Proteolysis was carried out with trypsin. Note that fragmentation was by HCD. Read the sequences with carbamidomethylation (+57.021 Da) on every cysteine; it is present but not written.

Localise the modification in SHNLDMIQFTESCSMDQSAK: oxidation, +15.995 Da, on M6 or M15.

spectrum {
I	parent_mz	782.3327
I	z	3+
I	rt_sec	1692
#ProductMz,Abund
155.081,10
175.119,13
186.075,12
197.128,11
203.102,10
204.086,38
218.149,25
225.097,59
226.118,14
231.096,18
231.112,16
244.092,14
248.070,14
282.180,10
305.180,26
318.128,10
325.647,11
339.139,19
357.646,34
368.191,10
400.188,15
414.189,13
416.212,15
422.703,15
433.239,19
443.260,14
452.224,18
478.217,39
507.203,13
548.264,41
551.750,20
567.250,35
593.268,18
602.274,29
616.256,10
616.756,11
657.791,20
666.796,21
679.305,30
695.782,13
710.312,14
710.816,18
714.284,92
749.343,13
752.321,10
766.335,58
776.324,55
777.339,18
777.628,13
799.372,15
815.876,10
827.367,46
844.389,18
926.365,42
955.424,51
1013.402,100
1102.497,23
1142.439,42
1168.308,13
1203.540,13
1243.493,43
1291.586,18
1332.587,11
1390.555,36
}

b6 at 714.284, y7 at 766.335 and y9 at 1013.402: consistent with M6, not with M15. The answer is M6, corresponding to SHNLDM[Oxidation]IQFTESCSMDQSAK.

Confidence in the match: firm
Assignments: y9 = 1013.402 | b6 = 714.284 | b2 = 225.097 | y7 = 766.335 | precursor-H2O+++ = 776.324 | b8 = 955.424 | b7 = 827.367 | y11 = 1243.493 | y10 = 1142.439 | y8 = 926.365 | y5 = 548.264 | b8++ = 478.217 | y12 = 1390.555 | b5 = 567.250 | b6++ = 357.646 | y6 = 679.305 | b10++ = 602.274 | y3 = 305.180 | y2 = 218.149 | b9 = 1102.497 | b11++ = 666.796 | b11-H2O++ = 657.791 | b9++ = 551.750 | y4 = 433.239 | b3 = 339.139 | b4 = 452.224 | b10-H2O++ = 593.268 | b12++ isotope = 710.816 | internal-TE = 231.096 | a7 = 799.372 | y4-NH3 = 416.212 | internal-DQ = 244.092 | b12++ = 710.312 | internal-SC = 248.070 | b7++ = 414.189 | y12++ = 695.782 | y9++ = 507.203 | b10 = 1203.540 | b11 = 1332.587 | internal-TE-CO = 203.102 | internal-TES = 318.128